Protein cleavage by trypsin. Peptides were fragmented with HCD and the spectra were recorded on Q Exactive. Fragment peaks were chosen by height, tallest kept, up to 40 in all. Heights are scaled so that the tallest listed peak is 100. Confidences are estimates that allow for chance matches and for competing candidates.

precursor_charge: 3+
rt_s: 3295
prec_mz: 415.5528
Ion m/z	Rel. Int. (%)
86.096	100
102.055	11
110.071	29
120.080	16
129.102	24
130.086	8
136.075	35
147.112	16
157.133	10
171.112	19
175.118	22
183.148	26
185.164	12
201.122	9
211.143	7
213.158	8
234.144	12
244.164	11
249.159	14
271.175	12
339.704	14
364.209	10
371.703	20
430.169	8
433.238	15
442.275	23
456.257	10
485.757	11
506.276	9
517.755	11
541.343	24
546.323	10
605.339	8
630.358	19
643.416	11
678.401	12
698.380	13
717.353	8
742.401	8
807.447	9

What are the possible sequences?
PLYEHVM[+15.9949]IAR (confidence 0.99)

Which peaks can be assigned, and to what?
mz,ion
86.096,imm L/I
102.055,imm E
110.071,imm H
136.075,imm Y
175.118,y1
183.148,a2
211.143,b2
339.704,y6-CH4SO^2
371.703,y6^2
430.169,int YEH
442.275,y4-CH4SO
485.757,y8-CH4SO^2
506.276,y4
517.755,y8^2
541.343,y5-CH4SO
605.339,y5
678.401,y6-CH4SO
742.401,y6
807.447,y7-CH4SO

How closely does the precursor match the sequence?
The calculated m/z equals 415.5534; accordingly, the error equals -1.4 ppm.

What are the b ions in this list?
b2.